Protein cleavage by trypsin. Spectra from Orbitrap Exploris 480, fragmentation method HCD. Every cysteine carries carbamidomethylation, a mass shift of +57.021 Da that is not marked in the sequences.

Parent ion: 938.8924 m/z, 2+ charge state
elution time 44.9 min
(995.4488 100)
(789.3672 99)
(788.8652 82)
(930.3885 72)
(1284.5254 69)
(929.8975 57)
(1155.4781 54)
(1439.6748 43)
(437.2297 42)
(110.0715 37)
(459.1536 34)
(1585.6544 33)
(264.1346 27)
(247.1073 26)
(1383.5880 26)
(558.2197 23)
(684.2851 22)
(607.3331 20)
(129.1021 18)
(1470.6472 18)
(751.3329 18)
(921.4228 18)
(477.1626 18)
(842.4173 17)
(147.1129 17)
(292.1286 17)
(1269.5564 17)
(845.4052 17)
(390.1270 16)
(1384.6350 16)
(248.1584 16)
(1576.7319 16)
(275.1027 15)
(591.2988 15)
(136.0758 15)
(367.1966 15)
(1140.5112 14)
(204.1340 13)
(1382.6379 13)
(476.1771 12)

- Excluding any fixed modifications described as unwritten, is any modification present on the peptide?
  None.

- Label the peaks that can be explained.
    147.1129 y1
  248.1584 y2
  591.2988 y5
  751.3329 y6
  995.4488 y8
  1155.4781 y9
  1284.5254 y10
  1383.5880 y11
  1470.6472 y12
  1585.6544 y13
  292.1286 b2
  129.1021 y1-18
  275.1027 b2-17
  390.1270 b3-17
  476.1771 b4-18
  477.1626 b4-17
  264.1346 a2
  929.8975 precursor-18^2
  930.3885 precursor-17^2
  136.0758 immonium Y

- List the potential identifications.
  * QYDSVECPFCDEVTK	0.99
Looks chimeric with: WLHGLESQIQSDDYGK, charge 2, m/z 938.45; its peaks: y2 204.1340, y3 367.1966, b3 437.2297, b5 607.3331, y6 684.2851, y10 1140.5112, y11 1269.5564, y12 1382.6379, y13 1439.6748, y14 1576.7319